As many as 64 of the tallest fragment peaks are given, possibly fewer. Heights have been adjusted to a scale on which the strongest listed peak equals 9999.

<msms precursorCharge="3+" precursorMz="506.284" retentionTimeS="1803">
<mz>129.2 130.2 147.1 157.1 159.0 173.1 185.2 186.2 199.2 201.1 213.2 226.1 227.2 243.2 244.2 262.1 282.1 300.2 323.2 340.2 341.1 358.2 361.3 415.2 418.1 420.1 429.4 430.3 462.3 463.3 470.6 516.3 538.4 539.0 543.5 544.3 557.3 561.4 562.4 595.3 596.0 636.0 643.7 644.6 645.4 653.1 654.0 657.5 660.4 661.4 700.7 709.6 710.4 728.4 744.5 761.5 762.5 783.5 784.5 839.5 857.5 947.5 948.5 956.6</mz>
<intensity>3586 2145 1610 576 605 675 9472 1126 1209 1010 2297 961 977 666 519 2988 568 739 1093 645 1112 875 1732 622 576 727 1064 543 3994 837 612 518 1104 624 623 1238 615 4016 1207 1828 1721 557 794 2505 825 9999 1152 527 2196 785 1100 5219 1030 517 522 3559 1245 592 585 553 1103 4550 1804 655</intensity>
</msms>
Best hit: VIDNKWTVVTVDK 0.99
Molecular formula: C69H113N17O21
Theoretical neutral mass: 1515.8297 Da
Backbone bonds with an ion: 12 of 12
Source protein: Methionine aminopeptidase (map, B8I801)
Fragment assignments: 653.1 y11++; 185.2 a2; 709.6 y12++; 947.5 y8; 561.4 y5; 462.3 y4; 129.2 y1-H2O; 761.5 y7; 262.1 y2; 213.2 b2; 660.4 y6; 595.3 y10++; 948.5 y8 M+1; 361.3 y3; 147.1 y1; 762.5 y7 M+1; 544.3 y5-NH3; 562.4 y5 M+1; 538.4 y9++; 857.5 b7; 429.4 b7++; 463.3 y4 M+1; 661.4 y6 M+1; 300.2 a3; 956.6 b8; 159.0 imm(W); 839.5 b7-H2O; 744.5 y7-NH3

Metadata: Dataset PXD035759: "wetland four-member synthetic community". Proteins were proteolysed with trypsin. Measured on LTQ Orbitrap Elite (HCD). The fragment scans are low resolution (about ±0.5 m/z).